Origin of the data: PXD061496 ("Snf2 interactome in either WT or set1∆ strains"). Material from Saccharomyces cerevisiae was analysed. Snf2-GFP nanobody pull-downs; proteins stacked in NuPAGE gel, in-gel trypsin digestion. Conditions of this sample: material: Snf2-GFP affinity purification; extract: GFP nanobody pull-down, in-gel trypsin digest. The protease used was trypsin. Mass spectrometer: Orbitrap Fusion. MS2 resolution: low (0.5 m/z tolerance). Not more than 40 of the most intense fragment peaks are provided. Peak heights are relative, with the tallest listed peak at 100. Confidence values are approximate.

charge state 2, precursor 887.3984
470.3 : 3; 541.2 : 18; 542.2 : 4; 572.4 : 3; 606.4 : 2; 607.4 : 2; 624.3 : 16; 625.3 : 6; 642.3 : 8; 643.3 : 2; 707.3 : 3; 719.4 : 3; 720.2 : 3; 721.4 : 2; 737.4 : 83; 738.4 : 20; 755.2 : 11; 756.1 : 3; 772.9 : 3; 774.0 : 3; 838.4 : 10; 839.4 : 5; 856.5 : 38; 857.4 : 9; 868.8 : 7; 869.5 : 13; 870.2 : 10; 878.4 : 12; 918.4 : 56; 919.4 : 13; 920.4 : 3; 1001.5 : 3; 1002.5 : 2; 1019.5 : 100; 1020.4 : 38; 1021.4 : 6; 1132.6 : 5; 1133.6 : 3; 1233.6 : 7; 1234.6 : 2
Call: [Formyl]-VNNNATLTPNDSNDEK
Match confidence: 40%
Neutral mass: 1772.782 Da
Labelled peaks: b4 470.3 | b5 541.2 | b5 13C 542.2 | b6-H2O 624.3 | b6 642.3 | b6 13C 643.3 | y6 707.3 | b7-H2O 737.4 | b7 755.2 | b7 13C 756.1 | b8-H2O 838.4 | b8 856.5 | b8 13C 857.4 | precursor-H2O^2 878.4 | y8 918.4 | y8 13C 919.4 | y9-H2O 1001.5 | y9 1019.5 | y9 13C 1020.4 | y10 1132.6 | y10 13C 1133.6 | y11 1233.6 | y11 13C 1234.6